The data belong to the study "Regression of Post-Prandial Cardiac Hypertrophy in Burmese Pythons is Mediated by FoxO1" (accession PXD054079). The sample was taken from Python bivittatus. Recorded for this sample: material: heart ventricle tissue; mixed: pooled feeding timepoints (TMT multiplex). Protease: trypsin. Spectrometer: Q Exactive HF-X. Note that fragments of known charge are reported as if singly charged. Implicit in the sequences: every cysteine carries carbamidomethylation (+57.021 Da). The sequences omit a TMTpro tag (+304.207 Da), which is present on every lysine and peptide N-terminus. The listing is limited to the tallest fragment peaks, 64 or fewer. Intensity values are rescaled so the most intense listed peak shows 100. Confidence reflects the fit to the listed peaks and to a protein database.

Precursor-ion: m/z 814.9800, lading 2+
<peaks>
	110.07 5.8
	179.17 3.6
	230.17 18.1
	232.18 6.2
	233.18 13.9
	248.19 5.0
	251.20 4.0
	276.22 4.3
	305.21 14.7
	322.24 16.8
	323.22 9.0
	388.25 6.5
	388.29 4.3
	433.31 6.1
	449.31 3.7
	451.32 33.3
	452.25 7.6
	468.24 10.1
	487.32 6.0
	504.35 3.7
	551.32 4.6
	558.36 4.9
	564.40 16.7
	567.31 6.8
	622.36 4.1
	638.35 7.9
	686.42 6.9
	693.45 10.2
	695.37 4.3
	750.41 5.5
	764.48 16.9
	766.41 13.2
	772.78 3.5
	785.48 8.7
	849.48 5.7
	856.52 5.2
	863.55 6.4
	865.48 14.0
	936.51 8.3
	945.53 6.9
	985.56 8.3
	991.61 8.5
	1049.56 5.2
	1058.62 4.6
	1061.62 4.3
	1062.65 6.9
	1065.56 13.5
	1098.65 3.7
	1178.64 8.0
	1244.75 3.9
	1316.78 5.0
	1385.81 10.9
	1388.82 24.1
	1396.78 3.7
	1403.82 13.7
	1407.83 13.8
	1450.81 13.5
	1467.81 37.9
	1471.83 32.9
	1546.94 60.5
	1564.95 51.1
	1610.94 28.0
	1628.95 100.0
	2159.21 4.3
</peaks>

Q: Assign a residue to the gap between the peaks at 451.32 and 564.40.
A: The residue mass of leucine or isoleucine (L/I) is 113.08, which matches the gap of 113.08.

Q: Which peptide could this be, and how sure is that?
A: M(diox)VAGAVAELK - 90%

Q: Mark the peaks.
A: 451.32 (y1+); 564.40 (y2+); 693.45 (y3+); 764.48 (y4+); 863.55 (y5+); 991.61 (y7+); 1062.65 (y8+); 468.24 (b1+); 567.31 (b2+); 638.35 (b3+); 695.37 (b4+); 766.41 (b5+); 865.48 (b6+); 936.51 (b7+); 1065.56 (b8+); 1178.64 (b9+); 433.31 (y1-H2O+); 1628.95 (p+); 305.21 (intact tag)

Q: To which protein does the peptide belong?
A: Malate dehydrogenase (MDH2, A0A9F2WB68), residues 315 to 324.

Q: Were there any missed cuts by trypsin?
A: Zero missed sites.

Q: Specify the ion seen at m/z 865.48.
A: The ion b6+ gives the peak at m/z 865.48; it corresponds to the first 6 residues (MVAGAV), charge 1+.

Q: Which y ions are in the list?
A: y1, y2, y3, y4, y5, y7 and y8.